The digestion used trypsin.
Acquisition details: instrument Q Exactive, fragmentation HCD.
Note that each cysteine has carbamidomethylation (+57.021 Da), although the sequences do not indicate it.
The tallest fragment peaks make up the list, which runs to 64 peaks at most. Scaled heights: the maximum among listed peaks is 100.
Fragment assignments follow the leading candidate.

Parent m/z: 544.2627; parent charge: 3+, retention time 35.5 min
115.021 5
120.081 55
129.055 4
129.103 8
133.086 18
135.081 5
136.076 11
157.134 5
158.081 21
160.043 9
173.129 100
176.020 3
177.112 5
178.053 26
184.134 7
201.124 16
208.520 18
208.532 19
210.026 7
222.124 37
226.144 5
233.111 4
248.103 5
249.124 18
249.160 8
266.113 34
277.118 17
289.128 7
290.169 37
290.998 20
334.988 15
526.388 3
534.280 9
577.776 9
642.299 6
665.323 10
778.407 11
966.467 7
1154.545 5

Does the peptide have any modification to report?
No reportable modification.

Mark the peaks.
  534.28 y4+
  778.41 y6+ +LM
  1154.55 y10+
  577.78 y10++
  642.30 y11++ +E
  201.12 b2+ +SL
  665.32 b6+
  966.47 b9+ +GML
  129.10 y1-H2O+
  173.13 a2+
  120.08 immonium F

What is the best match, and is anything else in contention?
SLFETSGMLMACRK - 99%

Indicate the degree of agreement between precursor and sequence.
Expected m/z 544.2632; deviation -0.9 ppm.

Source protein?
VWFA domain-containing protein (BOX15_Mlig022224g1, A0A267GJ37), residues 1105 to 1118.